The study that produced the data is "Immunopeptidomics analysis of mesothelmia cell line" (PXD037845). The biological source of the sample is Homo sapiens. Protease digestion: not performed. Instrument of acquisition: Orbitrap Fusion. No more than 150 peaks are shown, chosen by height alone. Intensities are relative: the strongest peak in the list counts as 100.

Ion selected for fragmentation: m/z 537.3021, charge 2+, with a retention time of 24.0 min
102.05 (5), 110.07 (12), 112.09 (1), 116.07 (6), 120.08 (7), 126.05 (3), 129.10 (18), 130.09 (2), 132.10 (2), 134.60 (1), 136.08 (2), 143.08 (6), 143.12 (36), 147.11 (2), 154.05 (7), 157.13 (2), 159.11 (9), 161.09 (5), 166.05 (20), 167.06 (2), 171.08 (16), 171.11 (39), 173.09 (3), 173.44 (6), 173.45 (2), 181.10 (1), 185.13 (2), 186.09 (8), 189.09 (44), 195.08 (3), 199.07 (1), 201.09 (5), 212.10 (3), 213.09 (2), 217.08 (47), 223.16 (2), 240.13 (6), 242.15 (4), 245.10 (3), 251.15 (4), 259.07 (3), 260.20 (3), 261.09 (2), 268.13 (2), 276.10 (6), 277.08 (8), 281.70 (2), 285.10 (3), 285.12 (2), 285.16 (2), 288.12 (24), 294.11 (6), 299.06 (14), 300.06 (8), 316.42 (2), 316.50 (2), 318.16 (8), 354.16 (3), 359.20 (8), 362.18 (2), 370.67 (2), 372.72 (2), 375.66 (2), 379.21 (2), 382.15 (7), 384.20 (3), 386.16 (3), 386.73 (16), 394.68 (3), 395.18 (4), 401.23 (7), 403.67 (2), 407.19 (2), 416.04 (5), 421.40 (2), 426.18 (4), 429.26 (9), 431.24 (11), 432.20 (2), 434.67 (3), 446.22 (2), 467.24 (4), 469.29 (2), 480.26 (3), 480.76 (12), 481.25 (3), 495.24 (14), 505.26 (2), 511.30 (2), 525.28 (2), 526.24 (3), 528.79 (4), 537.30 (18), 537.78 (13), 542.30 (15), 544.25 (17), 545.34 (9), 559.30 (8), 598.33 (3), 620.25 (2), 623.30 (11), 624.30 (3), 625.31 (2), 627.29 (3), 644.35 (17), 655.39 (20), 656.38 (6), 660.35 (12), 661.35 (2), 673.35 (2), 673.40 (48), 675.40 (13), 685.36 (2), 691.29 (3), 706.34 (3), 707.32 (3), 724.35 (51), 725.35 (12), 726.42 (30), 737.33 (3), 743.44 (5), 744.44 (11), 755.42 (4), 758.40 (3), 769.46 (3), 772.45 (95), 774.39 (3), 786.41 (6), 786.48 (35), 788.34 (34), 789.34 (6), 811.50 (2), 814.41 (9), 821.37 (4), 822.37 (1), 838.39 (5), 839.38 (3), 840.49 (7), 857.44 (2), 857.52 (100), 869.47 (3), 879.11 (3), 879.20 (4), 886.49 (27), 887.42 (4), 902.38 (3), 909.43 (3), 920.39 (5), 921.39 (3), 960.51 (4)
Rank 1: SEALQREKI - almost certain
Modifications: none | Error: +1.8 ppm | Explained intensity: 31% | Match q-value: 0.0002 | From protein: Interferon-induced GTP-binding protein Mx1 (MX1, P20591) | Protein's organism: Homo sapiens | Precursor neutral mass: 1072.590 Da | Order not shown by the fragments: S1-E2
Ion assignments: 132.10 [y_1], 260.20 [y_2], 545.34 [y_4], 673.40 [y_5], 786.48 [y_6], 857.52 [y_7], 429.26 [y_7 2+], 217.08 [b_2], 288.12 [b_3], 685.36 [b_6], 814.41 [b_7], 655.39 [y_5-H2O], 769.46 [y_6-NH3], 840.49 [y_7-NH3], 199.07 [b_2-H2O], 189.09 [a_2], 786.41 [a_7], 528.79 [prec-NH3 2+], 537.30 [prec 2+], 469.29 [internal ALQR], 542.30 [internal QREK], 102.05 [E immonium], 112.09 [R-NH3 immonium]